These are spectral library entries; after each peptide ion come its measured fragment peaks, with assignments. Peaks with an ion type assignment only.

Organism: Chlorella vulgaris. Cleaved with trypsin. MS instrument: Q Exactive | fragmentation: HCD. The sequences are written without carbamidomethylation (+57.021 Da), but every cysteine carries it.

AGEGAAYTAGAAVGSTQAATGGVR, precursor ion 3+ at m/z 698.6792
- 1174.619 Th / 6.09 y13
- 1103.582 Th / 12.90 y12
- 1004.511 Th / 76.56 y11
- 991.450 Th / 23.00 b12
- 986.503 Th / 13.81 y11-H2O
- 973.439 Th / 12.15 b12-H2O
- 947.491 Th / 18.30 y10
- 920.413 Th / 16.92 b11
- 860.459 Th / 22.72 y9
- 849.373 Th / 10.83 b10
- 831.360 Th / 7.35 b10-H2O
- 792.354 Th / 6.26 b9
- 774.344 Th / 7.63 b9-H2O
- 759.410 Th / 54.83 y8
- 742.385 Th / 12.65 y8-NH3
- 721.316 Th / 7.29 b8
- 703.300 Th / 8.89 b8-H2O
- 631.352 Th / 100.00 y7
- 620.266 Th / 8.84 b7
- 592.273 Th / 6.38 a7
- 560.315 Th / 82.03 y6
- 489.278 Th / 41.75 y5
- 457.203 Th / 15.05 b6
- 439.191 Th / 11.31 b6-H2O
- 429.207 Th / 6.71 a6
- 388.230 Th / 31.40 y4
- 386.166 Th / 11.40 b5
- 372.186 Th / 10.03 internal TQAA
- 371.203 Th / 13.44 y4-NH3
- 368.155 Th / 7.97 b5-H2O
- 358.172 Th / 10.65 a5
- 331.208 Th / 8.01 y3
- 315.131 Th / 10.89 b4
- 301.149 Th / 8.15 internal TQA
- 283.139 Th / 9.56 internal TQA-H2O
- 271.140 Th / 11.81 internal QAA
- 258.108 Th / 11.82 b3
- 244.092 Th / 8.56 internal GEG
- 230.114 Th / 20.01 a3
- 228.134 Th / 6.44 internal AVG
- 200.103 Th / 23.19 internal QA
- 187.071 Th / 12.99 internal GE
- 175.119 Th / 31.79 y1
- 173.092 Th / 5.56 internal TA
- 157.097 Th / 6.27 internal VG
- 155.081 Th / 12.71 internal TA-H2O
- 143.082 Th / 7.82 internal AA
- 136.076 Th / 26.98 immonium Y
- 129.102 Th / 41.87 internal VG-CO
- 129.066 Th / 20.06 b2
- 102.055 Th / 12.65 immonium E
- 101.071 Th / 16.36 a2
Probability correct: 99%

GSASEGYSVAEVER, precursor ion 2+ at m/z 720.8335
- 1225.563 Th / 20.34 y11
- 1138.540 Th / 26.58 y10
- 1009.495 Th / 100.00 y9
- 952.470 Th / 32.79 y8
- 789.408 Th / 78.19 y7
- 702.376 Th / 30.21 y6
- 603.309 Th / 50.25 y5
- 532.274 Th / 14.10 y4
- 414.158 Th / 4.71 b5-H2O
- 403.229 Th / 19.90 y3
- 304.162 Th / 10.24 y2
- 303.128 Th / 3.00 b4
- 287.136 Th / 4.44 y2-NH3
- 285.119 Th / 12.04 b4-H2O
- 274.103 Th / 13.16 internal SEG
- 256.091 Th / 4.34 internal SEG-H2O
- 217.082 Th / 14.00 internal SE
- 216.098 Th / 3.90 b3
- 201.086 Th / 3.40 internal AE
- 199.071 Th / 3.87 internal SE-H2O
- 198.087 Th / 34.17 b3-H2O
- 189.087 Th / 10.80 internal SE-CO
- 187.071 Th / 3.91 internal EG
- 175.119 Th / 33.14 y1
- 171.113 Th / 3.92 internal VA
- 169.061 Th / 3.33 internal EG-H2O
- 159.076 Th / 12.05 internal SA
- 158.092 Th / 12.60 y1-NH3
- 145.061 Th / 12.86 b2
- 141.066 Th / 9.51 internal SA-H2O
- 136.075 Th / 20.24 immonium Y
- 131.081 Th / 4.43 internal SA-CO
- 127.050 Th / 2.97 b2-H2O
- 117.066 Th / 2.94 a2
- 102.055 Th / 9.92 immonium E
Probability correct: 99%

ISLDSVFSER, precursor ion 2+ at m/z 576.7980
- 1039.506 Th / 49.83 y9
- 952.470 Th / 37.05 y8
- 839.388 Th / 43.02 y7
- 724.363 Th / 47.56 y6
- 637.331 Th / 6.09 y5
- 538.263 Th / 34.14 y4
- 521.234 Th / 5.58 y4-NH3
- 316.150 Th / 5.79 internal SLD
- 201.124 Th / 44.37 b2
- 183.113 Th / 17.31 b2-H2O
- 175.119 Th / 55.55 y1
- 173.128 Th / 45.10 a2
- 158.092 Th / 12.98 y1-NH3
- 120.081 Th / 100.00 immonium F
- 102.055 Th / 21.72 immonium E
Probability correct: 99%

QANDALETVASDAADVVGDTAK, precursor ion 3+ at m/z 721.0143
- 1219.579 Th / 44.58 y13
- 1148.543 Th / 70.21 y12
- 1061.514 Th / 30.25 y11
- 946.483 Th / 49.22 y10
- 875.448 Th / 86.62 y9
- 843.383 Th / 35.33 b8
- 825.374 Th / 65.04 b8-H2O
- 804.411 Th / 85.01 y8
- 787.386 Th / 10.61 y8-NH3
- 742.340 Th / 32.59 b7
- 725.312 Th / 13.24 b7-NH3
- 689.383 Th / 48.51 y7
- 671.368 Th / 10.36 y7-H2O
- 613.293 Th / 37.13 b6
- 596.268 Th / 34.64 b6-NH3
- 595.287 Th / 21.19 b6-H2O
- 590.315 Th / 92.63 y6
- 500.209 Th / 29.93 b5
- 491.246 Th / 100.00 y5
- 483.182 Th / 47.24 b5-NH3
- 482.199 Th / 14.23 b5-H2O
- 434.224 Th / 25.98 y4
- 429.176 Th / 12.30 b4
- 412.145 Th / 44.97 b4-NH3
- 373.136 Th / 15.93 internal DAAD
- 357.177 Th / 10.67 internal AADV
- 345.142 Th / 24.79 internal ASDA
- 319.198 Th / 43.24 y3
- 301.113 Th / 21.95 internal AND
- 297.119 Th / 14.43 b3-NH3
- 286.140 Th / 14.17 internal ADV
- 274.103 Th / 49.05 internal ASD
- 258.108 Th / 22.85 internal DAA
- 256.093 Th / 35.69 internal ASD-H2O
- 218.150 Th / 24.63 y2
- 215.103 Th / 10.76 internal DV
- 203.067 Th / 21.85 internal SD
- 201.124 Th / 27.12 y2-NH3
- 200.140 Th / 10.23 y2-H2O
- 200.103 Th / 12.04 b2
- 187.108 Th / 16.46 internal DV-CO
- 187.072 Th / 17.64 internal DA
- 183.077 Th / 15.73 b2-NH3
- 175.071 Th / 15.10 internal SD-CO
- 171.112 Th / 19.19 internal VA
- 159.076 Th / 19.06 internal AS
- 147.113 Th / 40.97 y1
- 143.118 Th / 36.72 internal VA-CO
- 130.086 Th / 17.30 y1-NH3
- 129.103 Th / 36.08 y1-H2O
- 102.055 Th / 22.31 immonium E
- 101.071 Th / 17.19 a1
Probability correct: 99%